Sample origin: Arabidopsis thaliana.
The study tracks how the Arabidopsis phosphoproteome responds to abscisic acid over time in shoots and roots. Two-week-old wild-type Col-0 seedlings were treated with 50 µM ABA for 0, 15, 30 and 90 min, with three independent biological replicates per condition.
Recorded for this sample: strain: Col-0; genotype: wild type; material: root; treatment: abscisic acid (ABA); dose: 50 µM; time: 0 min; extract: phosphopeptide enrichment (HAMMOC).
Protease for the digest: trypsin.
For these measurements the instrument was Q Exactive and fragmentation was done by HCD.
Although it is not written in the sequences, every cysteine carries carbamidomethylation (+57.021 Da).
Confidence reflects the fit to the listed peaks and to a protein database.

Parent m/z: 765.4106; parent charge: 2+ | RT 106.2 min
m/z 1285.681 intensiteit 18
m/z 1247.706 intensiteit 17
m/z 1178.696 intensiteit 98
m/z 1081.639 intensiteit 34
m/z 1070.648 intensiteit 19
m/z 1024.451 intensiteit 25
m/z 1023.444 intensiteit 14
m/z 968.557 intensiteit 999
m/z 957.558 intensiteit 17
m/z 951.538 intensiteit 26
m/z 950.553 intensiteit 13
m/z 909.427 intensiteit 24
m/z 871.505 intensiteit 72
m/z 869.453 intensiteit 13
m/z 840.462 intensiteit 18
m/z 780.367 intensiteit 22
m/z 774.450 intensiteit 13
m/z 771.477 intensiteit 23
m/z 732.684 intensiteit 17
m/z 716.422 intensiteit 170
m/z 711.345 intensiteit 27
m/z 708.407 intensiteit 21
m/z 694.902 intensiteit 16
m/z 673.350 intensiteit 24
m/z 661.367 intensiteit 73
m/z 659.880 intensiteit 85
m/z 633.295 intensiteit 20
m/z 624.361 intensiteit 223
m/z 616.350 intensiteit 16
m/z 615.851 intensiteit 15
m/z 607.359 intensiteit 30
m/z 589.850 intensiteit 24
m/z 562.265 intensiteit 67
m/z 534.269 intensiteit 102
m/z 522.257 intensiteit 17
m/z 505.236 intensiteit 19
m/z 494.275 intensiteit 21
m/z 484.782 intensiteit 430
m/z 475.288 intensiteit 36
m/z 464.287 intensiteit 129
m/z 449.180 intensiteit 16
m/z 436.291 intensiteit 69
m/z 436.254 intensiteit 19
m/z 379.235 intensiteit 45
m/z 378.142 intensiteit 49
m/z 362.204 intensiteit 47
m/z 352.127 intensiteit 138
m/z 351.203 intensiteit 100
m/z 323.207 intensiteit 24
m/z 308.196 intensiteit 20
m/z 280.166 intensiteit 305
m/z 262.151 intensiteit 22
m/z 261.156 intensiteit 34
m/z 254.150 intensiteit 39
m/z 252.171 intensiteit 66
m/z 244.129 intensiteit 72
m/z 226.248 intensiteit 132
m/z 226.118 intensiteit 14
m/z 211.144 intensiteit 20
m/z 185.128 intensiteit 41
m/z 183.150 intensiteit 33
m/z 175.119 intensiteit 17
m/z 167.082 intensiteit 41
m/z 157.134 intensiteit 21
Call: IAS[+79.9663]PLPPIWLTNK
Probability: 0.99
PTMs: phosphorylation on S3
Chemical formula: C70H113N16O20P
Monoisotopic mass: 1528.8055 Da
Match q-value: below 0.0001
Species: Arabidopsis thaliana
Precursor neutral mass: 1528.807 Da
Order not fixed by the main ion series: I1-A2, N12-K13
Peak identities:
157.134,a2
183.150,internal-PL-CO
185.128,b2
211.144,internal-PL
244.129,y2-NH3
254.150,b3-H3PO4
261.156,y2
308.196,internal-PLP
351.203,b4-H3PO4
352.127,b3
362.204,y3
378.142,internal-S[+79.9663]PL
436.254,y7(2+)
449.180,b4
464.287,b5-H3PO4
475.288,y4
484.782,y8(2+)
494.275,internal-PPIW
534.269,a5
562.265,b5
589.850,y10(2+)
607.359,internal-PPIWL
624.361,y11-H3PO4(2+)
659.880,y12-H3PO4(2+)
661.367,y5
673.350,y11(2+)
708.407,internal-PPIWLT
716.422,precursor-H3PO4(2+)
771.477,b8-H3PO4
774.450,y6
869.453,b8
871.505,y7
950.553,y8-H2O
951.538,y8-NH3
957.558,b9-H3PO4
968.557,y8
1070.648,b10-H3PO4
1081.639,y9
1178.696,y10
1247.706,y11-H3PO4